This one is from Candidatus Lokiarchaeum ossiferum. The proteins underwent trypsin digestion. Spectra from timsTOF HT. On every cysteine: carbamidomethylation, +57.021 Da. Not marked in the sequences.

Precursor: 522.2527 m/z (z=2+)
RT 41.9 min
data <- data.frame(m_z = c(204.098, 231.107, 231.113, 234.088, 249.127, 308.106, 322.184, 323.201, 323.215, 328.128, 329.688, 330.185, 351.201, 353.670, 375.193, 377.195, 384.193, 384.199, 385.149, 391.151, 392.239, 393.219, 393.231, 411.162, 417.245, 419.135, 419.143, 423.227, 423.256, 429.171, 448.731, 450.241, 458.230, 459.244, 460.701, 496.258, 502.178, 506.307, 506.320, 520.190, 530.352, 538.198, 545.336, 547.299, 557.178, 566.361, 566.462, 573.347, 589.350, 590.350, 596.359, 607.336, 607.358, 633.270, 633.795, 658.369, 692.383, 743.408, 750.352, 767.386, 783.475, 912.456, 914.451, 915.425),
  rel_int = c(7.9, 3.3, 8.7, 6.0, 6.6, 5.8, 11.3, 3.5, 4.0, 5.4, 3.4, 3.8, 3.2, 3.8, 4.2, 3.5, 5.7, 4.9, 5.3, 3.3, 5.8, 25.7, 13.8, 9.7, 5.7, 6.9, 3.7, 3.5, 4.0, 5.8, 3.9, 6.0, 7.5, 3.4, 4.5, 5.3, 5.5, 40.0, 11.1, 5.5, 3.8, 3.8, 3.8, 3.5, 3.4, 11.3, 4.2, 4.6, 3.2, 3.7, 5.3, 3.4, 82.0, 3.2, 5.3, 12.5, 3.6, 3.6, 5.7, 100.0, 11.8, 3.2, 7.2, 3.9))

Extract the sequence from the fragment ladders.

Neutral mass 1042.491 Da (precursor m/z 522.2527, 2+).

The y-ion series, read from the C-terminus, with a start of 19.018 (water plus a proton):
y2 322.184: +303.166 = a gap that could be F + R
y3 393.219: +71.035 = A
y4 506.307: +113.088 = L/I
y5 607.358: +101.051 = T
y6 767.386: +160.028 = C(+57.02)
y7 914.451: +147.065 = F
Interval from the last y ion to the full peptide (MH+): 129.05 = E

The steps fix EFCTLA[gap 303.166], where a mass stands for residues that they leave open. Any L could be I.

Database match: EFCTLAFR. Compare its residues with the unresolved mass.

The gap of 303.166 is FR, calculated 303.170.
Total: 1042.491 Da calculated, 1042.491 Da from the precursor.

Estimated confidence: 99%
Explained peaks: 249.127 is a(2) | 308.106 is internal FC | 322.184 is y(2) | 375.193 is y(6)-H2O^2 | 384.199 is y(6)^2 | 393.219 is y(3) | 419.135 is b(3)-H2O | 448.731 is y(7)-H2O^2 | 506.307 is y(4) | 520.190 is b(4)-H2O | 538.198 is b(4) | 589.350 is y(5)-H2O | 607.358 is y(5) | 633.270 is b(5)-H2O | 750.352 is y(6)-NH3 | 767.386 is y(6) | 914.451 is y(7)